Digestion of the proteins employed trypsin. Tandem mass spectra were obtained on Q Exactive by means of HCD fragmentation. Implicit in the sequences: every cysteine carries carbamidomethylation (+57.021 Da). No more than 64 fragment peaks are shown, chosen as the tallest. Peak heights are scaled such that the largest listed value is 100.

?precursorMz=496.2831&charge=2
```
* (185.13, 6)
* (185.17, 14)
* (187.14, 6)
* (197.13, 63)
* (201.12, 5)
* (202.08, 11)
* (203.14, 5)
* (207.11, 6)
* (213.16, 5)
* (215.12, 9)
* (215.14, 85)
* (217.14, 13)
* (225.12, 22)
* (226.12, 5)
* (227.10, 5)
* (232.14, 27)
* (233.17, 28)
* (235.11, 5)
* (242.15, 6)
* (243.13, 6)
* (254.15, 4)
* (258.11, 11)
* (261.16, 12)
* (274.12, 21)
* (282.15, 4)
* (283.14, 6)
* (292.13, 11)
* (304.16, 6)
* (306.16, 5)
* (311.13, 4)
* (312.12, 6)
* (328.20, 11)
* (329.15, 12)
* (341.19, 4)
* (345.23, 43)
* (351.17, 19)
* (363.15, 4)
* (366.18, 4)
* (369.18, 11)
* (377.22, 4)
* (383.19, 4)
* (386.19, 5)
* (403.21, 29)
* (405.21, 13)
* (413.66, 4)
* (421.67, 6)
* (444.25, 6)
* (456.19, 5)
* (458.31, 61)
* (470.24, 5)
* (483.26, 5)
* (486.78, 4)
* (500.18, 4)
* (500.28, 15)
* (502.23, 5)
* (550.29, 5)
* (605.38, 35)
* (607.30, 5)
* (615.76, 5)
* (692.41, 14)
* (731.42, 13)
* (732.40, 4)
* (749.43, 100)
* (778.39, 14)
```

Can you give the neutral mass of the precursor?
The expression (m/z − 1.00728) × 2 evaluates to 990.552 Da.

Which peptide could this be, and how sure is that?
EIGSFLLGR
Assignment confidence: almost certain

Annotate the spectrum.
{"207.11": "int(SF-CO)", "215.12": "y2-NH3+", "215.14": "a2+", "225.12": "b2-H2O+", "232.14": "y2+", "233.17": "int(FL-CO)", "235.11": "int(SF)", "243.13": "b2+", "261.16": "int(FL)", "274.12": "int(GSF-H2O)", "282.15": "b3-H2O+", "292.13": "int(GSF)", "328.20": "y3-NH3+", "345.23": "y3+", "369.18": "b4-H2O+", "405.21": "int(IGSF)", "458.31": "y4+", "605.38": "y5+", "692.41": "y6+", "731.42": "y7-H2O+", "732.40": "y7-NH3+", "749.43": "y7+"}

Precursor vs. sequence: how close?
The m/z calculates to 496.2822, so the error is +1.8 ppm.